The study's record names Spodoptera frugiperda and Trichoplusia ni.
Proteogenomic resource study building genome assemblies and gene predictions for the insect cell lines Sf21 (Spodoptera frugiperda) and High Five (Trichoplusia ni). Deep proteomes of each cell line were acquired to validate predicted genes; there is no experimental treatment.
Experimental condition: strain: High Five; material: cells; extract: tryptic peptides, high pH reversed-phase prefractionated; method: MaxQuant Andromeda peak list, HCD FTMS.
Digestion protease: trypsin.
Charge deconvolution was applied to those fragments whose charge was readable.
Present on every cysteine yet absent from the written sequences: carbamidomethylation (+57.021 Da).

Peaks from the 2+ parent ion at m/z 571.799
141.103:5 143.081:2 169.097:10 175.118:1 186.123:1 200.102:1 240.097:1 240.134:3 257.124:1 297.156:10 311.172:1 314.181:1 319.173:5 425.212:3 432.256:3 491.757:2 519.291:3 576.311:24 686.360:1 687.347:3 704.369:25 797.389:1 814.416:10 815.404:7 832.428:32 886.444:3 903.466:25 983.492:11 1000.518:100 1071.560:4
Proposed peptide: AAPAQQGSLGSR
Probability correct: 0.99
Monoisotopic mass: 1141.5840 Da; Bonds covered: 10 of 11; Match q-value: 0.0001; Stretches of unproven order: G10-S11
Ions assigned: 141.103 internal AP-CO, 143.081 b2, 169.097 internal AP, 175.118 y1, 200.102 internal AQ, 240.134 b3, 257.124 internal QQ, 297.156 internal PAQ, 311.172 b4, 319.173 y3, 425.212 internal PAQQ, 432.256 y4, 491.757 y10-H2O++, 519.291 y5, 576.311 y6, 686.360 y7-H2O, 687.347 y7-NH3, 704.369 y7, 814.416 y8-H2O, 815.404 y8-NH3, 832.428 y8, 886.444 y9-NH3, 903.466 y9, 983.492 y10-NH3, 1000.518 y10, 1071.560 y11